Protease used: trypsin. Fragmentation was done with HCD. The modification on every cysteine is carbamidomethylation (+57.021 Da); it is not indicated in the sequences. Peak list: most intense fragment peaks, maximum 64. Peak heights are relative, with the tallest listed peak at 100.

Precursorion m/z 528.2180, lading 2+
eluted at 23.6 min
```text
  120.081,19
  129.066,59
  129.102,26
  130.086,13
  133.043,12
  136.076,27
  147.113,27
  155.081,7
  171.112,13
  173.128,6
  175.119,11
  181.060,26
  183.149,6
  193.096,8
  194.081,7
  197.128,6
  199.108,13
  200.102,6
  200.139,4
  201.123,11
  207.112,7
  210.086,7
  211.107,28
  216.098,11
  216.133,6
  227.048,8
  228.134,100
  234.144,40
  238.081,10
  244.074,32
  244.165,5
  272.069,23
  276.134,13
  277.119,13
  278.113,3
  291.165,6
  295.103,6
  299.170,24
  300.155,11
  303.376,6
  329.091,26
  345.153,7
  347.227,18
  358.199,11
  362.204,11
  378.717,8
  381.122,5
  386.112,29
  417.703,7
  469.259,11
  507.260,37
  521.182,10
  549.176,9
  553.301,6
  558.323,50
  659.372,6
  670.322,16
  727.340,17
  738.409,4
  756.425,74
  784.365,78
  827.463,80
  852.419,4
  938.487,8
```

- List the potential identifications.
  (-17.03)-QCGGYCLSK (99%)

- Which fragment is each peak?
  784.365 y7, 234.144 y2, 507.260 y4, 244.074 a2, 386.112 b4, 136.076 imm. Y, 147.113 y1, 129.102 y1-H2O, 329.091 b3, 272.069 b2, 347.227 y3, 727.340 y6, 670.322 y5, 130.086 y1-NH3, 133.043 imm. C(cam), 521.182 a5, 549.176 b5, 216.133 y2-H2O, 381.122 internal-GYC, 278.113 internal-GGY

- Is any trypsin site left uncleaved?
  No missed cleavages.

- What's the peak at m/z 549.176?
  The peak at m/z 549.176 is assigned to b5, which represents the first 5 residues (QCGGY), charge 1+.

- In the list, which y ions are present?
  y1, y2, y3, y4, y5, y6 and y7.